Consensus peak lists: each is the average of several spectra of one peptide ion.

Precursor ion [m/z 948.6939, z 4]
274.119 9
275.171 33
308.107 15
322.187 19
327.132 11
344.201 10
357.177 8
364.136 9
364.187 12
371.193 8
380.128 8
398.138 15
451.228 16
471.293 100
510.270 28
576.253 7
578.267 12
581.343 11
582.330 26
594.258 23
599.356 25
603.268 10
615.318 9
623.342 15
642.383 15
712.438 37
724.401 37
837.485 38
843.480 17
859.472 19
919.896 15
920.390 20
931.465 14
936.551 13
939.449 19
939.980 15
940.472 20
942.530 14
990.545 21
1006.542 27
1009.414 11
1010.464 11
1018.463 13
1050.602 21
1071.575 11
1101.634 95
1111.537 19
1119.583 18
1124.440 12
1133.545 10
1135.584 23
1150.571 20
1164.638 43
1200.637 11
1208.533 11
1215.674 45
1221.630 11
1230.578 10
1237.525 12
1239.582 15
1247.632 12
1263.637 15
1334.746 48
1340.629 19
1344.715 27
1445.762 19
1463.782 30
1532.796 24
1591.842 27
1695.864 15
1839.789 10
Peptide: YSM[Oxidation]PVPMMNIINGGEHADNNVDIQEFM[Oxidation]IQPVGAK
Conf.: 50%
Competing matches: YSM[Oxidation]PVPMM[Oxidation]NIINGGEHADNNVDIQEFMIQPVGAK (confidence 20%); YSM[Oxidation]PVPM[Oxidation]MNIINGGEHADNNVDIQEFMIQPVGAK (confidence 15%); none of these (confidence 15%)
Protein match: Enolase (eno, P0A6P9)
Location: 144-177
Protein's organism: Escherichia coli
Peaks accounted for (first sequence):
y3 275.171
int. DIQ 357.177
int. IQE 371.193
b3-18 380.128
b3 398.138
y5 471.293
b5-18 576.253
y6-17 582.330
b5 594.258
y6 599.356
y7 712.438
y8 859.472
y9-64 942.530
y9 1006.542
y10-64 1071.575
y10 1135.584
b22^2+ 1208.533
y11 1263.637

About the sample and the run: The sample derives from Escherichia coli. The method of fragmentation was HCD.